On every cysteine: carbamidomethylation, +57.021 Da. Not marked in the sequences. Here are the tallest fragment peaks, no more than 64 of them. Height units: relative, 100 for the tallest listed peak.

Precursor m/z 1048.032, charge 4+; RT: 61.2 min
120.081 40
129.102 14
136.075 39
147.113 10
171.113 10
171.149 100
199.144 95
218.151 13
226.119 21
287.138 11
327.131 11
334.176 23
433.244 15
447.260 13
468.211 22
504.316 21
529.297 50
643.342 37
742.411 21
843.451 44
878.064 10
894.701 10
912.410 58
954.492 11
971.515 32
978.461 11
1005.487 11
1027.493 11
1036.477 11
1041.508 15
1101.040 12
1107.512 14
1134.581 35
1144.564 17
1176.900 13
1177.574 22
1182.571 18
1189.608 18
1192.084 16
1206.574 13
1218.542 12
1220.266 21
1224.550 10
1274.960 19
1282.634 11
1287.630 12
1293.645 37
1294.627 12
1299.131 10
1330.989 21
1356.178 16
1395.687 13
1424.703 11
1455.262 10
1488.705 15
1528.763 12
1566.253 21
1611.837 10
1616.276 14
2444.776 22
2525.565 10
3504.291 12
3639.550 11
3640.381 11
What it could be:
#1 VVLGYLNSLVGVEHDQLAAASKAEDDVNFYQTVNPDVAK	0.90
Modifications: none
Chemical formula: C186H290N48O62
Intensity explained: 50%
Neutral mass: 4188.099 Da
Order not shown by the fragments: L3-V10, G11-V27, N28-F29, P35-V37
Peak labels: 120.081 [F immonium]; 129.102 [y1-H2O]; 136.075 [Y immonium]; 147.113 [y1]; 171.113 [int. LG]; 171.149 [a2]; 199.144 [b2]; 218.151 [y2]; 327.131 [int. NPD]; 334.176 [int. LGY]; 433.244 [int. VLGY]; 447.260 [int. LGYL]; 529.297 [y5]; 643.342 [y6]; 742.411 [y7]; 843.451 [y8]; 954.492 [y9-NH3]; 971.515 [y9]; 1134.581 [y10]; 1330.989 [y37^3+]; 1395.687 [y12]; 1566.253 [y29^2+]

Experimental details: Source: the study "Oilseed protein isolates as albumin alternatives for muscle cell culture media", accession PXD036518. Recorded for this sample: organism: Brassica napus; material: rapeseed protein isolate; extract: alkaline extraction, acid precipitation, soluble at pH 7.2, ultrafiltration 3 kDa. Enzymatic digestion was performed using trypsin. The mass spectrometer used was Orbitrap Exploris 480, with HCD as the fragmentation method.